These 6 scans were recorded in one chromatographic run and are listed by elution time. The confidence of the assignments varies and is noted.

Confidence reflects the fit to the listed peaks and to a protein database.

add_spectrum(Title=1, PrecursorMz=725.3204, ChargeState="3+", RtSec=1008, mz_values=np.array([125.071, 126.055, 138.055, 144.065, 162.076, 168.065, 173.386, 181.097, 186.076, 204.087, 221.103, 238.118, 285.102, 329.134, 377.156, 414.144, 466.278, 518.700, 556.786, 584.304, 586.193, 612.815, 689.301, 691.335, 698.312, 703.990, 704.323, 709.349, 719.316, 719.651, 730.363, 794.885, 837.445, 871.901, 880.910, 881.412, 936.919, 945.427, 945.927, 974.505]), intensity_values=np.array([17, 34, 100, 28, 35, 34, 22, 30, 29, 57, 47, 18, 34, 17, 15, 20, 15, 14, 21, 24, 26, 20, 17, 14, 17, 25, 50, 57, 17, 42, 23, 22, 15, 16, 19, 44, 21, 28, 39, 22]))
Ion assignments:
709.349 → y8
837.445 → y9
974.505 → y10
730.363 → y15++
794.885 → y16++
880.910 → y18++
945.427 → y19++
285.102 → b2
414.144 → b3
586.193 → b5
181.097 → y2-H2O
238.118 → y3-H2O
691.335 → y8-H2O
871.901 → y18-H2O++
936.919 → y19-NH3++
221.103 → b2-CH4SO
703.990 → precursor-CH4SO+++
719.316 → precursor-H2O+++
719.651 → precursor-NH3+++
704.323 → precursor-CH4SO+++ iso1
945.927 → y19++ iso1
Best candidate: M[+15.9949]HEGDEGPGHHHKPGLGEGT[-18.0106]P [0.30] / M[+15.9949]HEGDEGPGHHHKPGLGE[-18.0106]GTP [0.10]
The doubt is over which residue is modified.

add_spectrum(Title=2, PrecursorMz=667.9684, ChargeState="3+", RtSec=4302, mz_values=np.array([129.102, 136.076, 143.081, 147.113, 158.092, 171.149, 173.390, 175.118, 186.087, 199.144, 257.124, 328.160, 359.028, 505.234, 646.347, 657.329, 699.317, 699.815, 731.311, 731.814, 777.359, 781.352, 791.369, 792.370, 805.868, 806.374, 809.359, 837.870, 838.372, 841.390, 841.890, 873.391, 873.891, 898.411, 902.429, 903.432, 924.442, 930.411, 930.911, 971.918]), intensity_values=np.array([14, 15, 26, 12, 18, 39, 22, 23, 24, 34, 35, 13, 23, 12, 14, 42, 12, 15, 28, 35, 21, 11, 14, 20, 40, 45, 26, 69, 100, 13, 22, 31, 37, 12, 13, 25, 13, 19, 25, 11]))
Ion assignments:
175.118 → y1
505.234 → y4
731.311 → y13++
809.359 → y15++
837.870 → y16++
873.391 → y17++
930.411 → y18++
143.081 → b2
257.124 → b3
328.160 → b4
158.092 → y1-NH3
699.317 → y13-CH4SO++
777.359 → y15-CH4SO++
805.868 → y16-CH4SO++
841.390 → y17-CH4SO++
898.411 → y18-CH4SO++
186.087 → internal AGG
699.815 → y13-CH4SO++ iso1
731.814 → y13++ iso1
806.374 → y16-CH4SO++ iso1
838.372 → y16++ iso1
841.890 → y17-CH4SO++ iso1
873.891 → y17++ iso1
930.911 → y18++ iso1
Best candidate: AANAGGVATSALEM[+15.9949]SQNSER with a sodium ion in place of a proton (+21.982 Da) (unlocalised) [0.40]

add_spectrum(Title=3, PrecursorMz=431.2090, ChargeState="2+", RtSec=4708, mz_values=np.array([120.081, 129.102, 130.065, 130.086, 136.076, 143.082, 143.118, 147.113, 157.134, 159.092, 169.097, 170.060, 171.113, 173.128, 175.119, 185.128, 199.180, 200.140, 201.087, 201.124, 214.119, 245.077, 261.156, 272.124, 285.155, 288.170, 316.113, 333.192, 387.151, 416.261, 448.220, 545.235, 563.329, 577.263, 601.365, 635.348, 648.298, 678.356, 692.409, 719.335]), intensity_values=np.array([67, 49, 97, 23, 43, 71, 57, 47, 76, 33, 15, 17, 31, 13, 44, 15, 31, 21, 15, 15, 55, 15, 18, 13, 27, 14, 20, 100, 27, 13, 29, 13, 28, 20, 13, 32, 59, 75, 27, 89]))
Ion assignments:
147.113 → y1
333.192 → y2
448.220 → y3
577.263 → y4
648.298 → y5
719.335 → y6
143.082 → b1
214.119 → b2
285.155 → b3
129.102 → y1-H2O
130.086 → y1-NH3
272.124 → internal AAE
316.113 → internal AED
387.151 → internal AAED
159.092 → W immonium
Best candidate: [+43.0058]-VAAEDWK [0.85]

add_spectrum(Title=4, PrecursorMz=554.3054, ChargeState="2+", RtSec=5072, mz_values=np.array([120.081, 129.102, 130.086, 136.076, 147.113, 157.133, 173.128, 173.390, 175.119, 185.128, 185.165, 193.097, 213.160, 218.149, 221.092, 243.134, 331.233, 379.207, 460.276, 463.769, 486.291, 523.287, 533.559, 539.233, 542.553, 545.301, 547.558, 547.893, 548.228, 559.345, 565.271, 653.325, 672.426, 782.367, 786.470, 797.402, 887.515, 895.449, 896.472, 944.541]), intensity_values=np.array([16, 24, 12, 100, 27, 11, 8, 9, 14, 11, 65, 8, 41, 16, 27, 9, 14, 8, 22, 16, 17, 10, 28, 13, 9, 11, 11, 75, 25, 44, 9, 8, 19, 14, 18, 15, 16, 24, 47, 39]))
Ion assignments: no ion series assigned
Best candidate: no reliable match

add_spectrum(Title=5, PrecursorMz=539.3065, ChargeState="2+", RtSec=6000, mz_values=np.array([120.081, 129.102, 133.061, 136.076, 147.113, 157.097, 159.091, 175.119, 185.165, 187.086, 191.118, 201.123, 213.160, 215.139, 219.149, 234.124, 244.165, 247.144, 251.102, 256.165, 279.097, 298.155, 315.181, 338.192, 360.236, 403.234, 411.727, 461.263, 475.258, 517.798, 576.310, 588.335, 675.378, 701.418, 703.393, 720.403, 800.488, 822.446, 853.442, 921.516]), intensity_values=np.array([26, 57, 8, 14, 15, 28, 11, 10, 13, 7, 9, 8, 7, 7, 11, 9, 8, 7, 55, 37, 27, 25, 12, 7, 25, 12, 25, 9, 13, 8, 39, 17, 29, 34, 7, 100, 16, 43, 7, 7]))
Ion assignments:
175.119 → y1
360.236 → y3
475.258 → y4
576.310 → y5
675.378 → y6
338.192 → y6++
822.446 → y7
411.727 → y7++
921.516 → y8
461.263 → y8++
157.097 → b1
256.165 → b2
403.234 → b3
129.102 → a1
201.123 → internal VT
219.149 → internal VF-CO
247.144 → internal VF
120.081 → F immonium
Best candidate: [+43.0058]-LVFVTDKGR [0.85]

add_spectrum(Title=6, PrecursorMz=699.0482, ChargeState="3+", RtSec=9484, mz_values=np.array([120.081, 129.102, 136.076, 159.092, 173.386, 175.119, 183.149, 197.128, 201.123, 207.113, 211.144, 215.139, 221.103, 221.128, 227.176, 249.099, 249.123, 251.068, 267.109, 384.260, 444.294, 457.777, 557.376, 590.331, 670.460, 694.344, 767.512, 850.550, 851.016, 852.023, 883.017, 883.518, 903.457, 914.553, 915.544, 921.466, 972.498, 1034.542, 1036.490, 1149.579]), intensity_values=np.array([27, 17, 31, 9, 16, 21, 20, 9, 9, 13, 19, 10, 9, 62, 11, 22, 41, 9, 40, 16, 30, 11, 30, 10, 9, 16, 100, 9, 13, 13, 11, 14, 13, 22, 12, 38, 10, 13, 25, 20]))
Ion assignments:
175.119 → y1
444.294 → y4
557.376 → y5
670.460 → y6
767.512 → y7
384.260 → y7++
914.553 → y8
457.777 → y8++
267.109 → b2
590.331 → b5
850.550 → y8-CH4SO
249.099 → b2-H2O
Best candidate: EHPLISEELMM[+15.9949]PILGIVR with an M+2 precursor [0.90]

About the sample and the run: Label-free metaproteomics of stool microbes from healthy volunteers and ulcerative colitis patients, run in parallel with 16S rRNA sequencing, to find proteins differing between the groups. A subset of samples was also enriched with a biotinylated fluorophosphonate probe to profile active serine hydrolases. Protease: trypsin. The instrument in this experiment was Orbitrap Fusion; ions were fragmented by HCD.